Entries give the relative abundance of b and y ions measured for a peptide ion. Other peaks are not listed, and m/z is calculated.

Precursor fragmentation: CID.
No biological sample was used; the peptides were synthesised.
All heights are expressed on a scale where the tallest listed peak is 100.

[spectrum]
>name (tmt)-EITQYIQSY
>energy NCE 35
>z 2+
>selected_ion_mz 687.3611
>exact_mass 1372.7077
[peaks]
269.113 [25.0] "y2"
359.213 [2.5] "b1"
397.172 [35.0] "y3"
472.297 [7.5] "b2"
510.256 [12.5] "y4"
573.345 [7.5] "b3"
673.319 [17.5] "y5"
701.403 [22.5] "b4"
801.378 [2.5] "y6"
864.466 [40.0] "b5"
902.425 [5.0] "y7"
977.551 [100.0] "b6"
1015.509 [5.0] "y8"
1105.609 [62.5] "b7"

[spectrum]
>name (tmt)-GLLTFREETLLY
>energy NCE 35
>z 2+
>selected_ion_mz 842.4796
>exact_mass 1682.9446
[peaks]
287.192 [3.0] "b1"
400.276 [6.0] "b2"
459.292 [4.0] "b6^2+"
513.360 [7.0] "b3"
523.813 [3.0] "b7^2+"
588.335 [11.0] "b8^2+"
614.407 [6.0] "b4"
638.340 [15.0] "y5"
695.401 [51.0] "b10^2+"
751.943 [100.0] "b11^2+"
761.476 [15.0] "b5"
917.577 [2.0] "b6"
923.483 [2.0] "y7"
1046.620 [1.0] "b7"
1070.552 [4.0] "y8"
1171.599 [7.0] "y9"
1175.662 [3.0] "b8"
1276.710 [3.0] "b9"
1284.683 [6.0] "y10"
1389.794 [6.0] "b10"
1397.767 [2.0] "y11"
1502.878 [1.0] "b11"

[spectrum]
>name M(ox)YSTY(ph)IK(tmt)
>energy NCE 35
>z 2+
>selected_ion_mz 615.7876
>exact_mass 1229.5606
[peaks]
311.106 [29.0] "b2"
376.276 [100.0] "y1"
398.138 [12.0] "b3"
417.222 [3.0] "y4^2+"
460.738 [12.0] "y5^2+"
489.360 [78.0] "y2"
499.186 [2.0] "b4"
542.270 [5.0] "y6^2+"
732.389 [15.0] "y3"
742.215 [10.0] "b5"
833.437 [34.0] "y4"
855.299 [9.0] "b6"
920.469 [41.0] "y5"
1083.532 [3.0] "y6"

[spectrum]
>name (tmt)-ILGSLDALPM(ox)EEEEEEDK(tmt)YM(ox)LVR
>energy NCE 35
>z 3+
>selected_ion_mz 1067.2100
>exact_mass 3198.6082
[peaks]
456.338 [1.0] "b2"
527.818 [4.0] "y6^2+"
828.503 [5.0] "b6"
899.540 [2.0] "b7"
1012.624 [3.0] "b8"
1045.977 [100.0] "y14^2+"
1094.503 [2.0] "y15^2+"
1186.564 [3.0] "y17^2+"
1372.646 [2.0] "y21^2+"
1429.188 [2.0] "y22^2+"
1513.255 [1.0] "b22^2+"

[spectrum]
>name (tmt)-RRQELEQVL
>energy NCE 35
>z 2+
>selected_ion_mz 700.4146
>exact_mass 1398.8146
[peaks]
231.170 [1.0] "y2"
386.271 [9.0] "b1"
400.240 [29.0] "b4^2+"
456.782 [12.0] "b5^2+"
507.783 [13.0] "y8^2+"
521.304 [100.0] "b6^2+"
542.372 [9.0] "b2"
585.333 [78.0] "b7^2+"
601.356 [2.0] "y5"
634.867 [73.0] "b8^2+"
670.431 [37.0] "b3"
799.474 [4.0] "b4"
858.457 [1.0] "y7"
912.558 [1.0] "b5"
1014.558 [11.0] "y8"
1041.600 [2.0] "b6"

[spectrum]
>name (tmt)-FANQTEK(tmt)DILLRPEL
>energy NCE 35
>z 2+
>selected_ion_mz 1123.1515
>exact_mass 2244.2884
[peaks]
358.197 [2.0] "y3"
377.239 [5.0] "b1"
448.276 [4.0] "b2"
514.298 [7.0] "y4"
562.319 [8.0] "b3"
627.382 [7.0] "y5"
639.366 [1.0] "b7^2+"
663.421 [5.0] "y9^2+"
690.377 [6.0] "b4"
696.880 [20.0] "b8^2+"
740.466 [21.0] "y6"
753.422 [11.0] "b9^2+"
778.466 [4.0] "y11^2+"
791.425 [5.0] "b5"
809.964 [21.0] "b10^2+"
842.496 [3.0] "y12^2+"
853.551 [89.0] "y7"
866.506 [21.0] "b11^2+"
899.517 [5.0] "y13^2+"
920.468 [22.0] "b6"
935.036 [9.0] "y14^2+"
944.556 [66.0] "b12^2+"
968.578 [11.0] "y8"
993.083 [5.0] "b13^2+"
1057.604 [56.0] "b14^2+"
1277.725 [8.0] "b7"
1325.835 [15.0] "y9"
1392.752 [100.0] "b8"
1454.878 [6.0] "y10"
1505.836 [12.0] "b9"
1555.926 [8.0] "y11"
1618.921 [7.0] "b10"
1683.984 [2.0] "y12"
1732.005 [12.0] "b11"
1798.027 [6.0] "y13"
1869.064 [5.0] "y14"